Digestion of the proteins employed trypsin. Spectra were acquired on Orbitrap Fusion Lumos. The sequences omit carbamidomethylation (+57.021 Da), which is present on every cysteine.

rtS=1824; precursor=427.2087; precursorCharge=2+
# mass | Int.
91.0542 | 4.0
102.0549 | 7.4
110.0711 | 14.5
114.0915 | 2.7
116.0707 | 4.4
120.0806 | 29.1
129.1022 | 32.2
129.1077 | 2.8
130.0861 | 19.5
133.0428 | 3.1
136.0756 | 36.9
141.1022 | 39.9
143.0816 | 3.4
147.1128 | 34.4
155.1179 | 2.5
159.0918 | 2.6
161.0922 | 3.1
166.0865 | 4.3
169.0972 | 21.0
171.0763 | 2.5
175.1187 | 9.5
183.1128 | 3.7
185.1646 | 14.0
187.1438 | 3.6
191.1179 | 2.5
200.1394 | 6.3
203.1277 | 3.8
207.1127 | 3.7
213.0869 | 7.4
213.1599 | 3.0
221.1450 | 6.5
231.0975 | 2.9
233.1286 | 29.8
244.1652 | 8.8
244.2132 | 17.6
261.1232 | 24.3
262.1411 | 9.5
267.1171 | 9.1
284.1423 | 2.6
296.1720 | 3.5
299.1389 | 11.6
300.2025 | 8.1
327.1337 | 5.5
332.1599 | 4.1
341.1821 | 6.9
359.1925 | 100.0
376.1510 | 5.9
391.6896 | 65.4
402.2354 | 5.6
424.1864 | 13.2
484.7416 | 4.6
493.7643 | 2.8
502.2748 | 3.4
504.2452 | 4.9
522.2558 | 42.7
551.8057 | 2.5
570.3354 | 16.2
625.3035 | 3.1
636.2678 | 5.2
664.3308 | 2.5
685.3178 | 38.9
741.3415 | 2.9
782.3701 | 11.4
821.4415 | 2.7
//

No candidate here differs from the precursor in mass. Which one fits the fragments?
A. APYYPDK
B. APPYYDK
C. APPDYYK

The answer is A, APYYPDK.

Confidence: 99%
Peak identities: y1 (147.1128), y2 (262.1411), y3 (359.1925), y4 (522.2558), y5 (685.3178), y6 (782.3701), y6++ (391.6896), b2 (169.0972), b3 (332.1599), y1-H2O (129.1022), y1-NH3 (130.0861), y3-H2O (341.1821), y4-H2O (504.2452), a2 (141.1022), internal PD (213.0869), internal PY-CO (233.1286), internal PY (261.1232), internal YY-CO (299.1389), internal YY (327.1337), internal YPD (376.1510), internal PYY (424.1864), internal PYYPD (636.2678), imm Y (136.0756)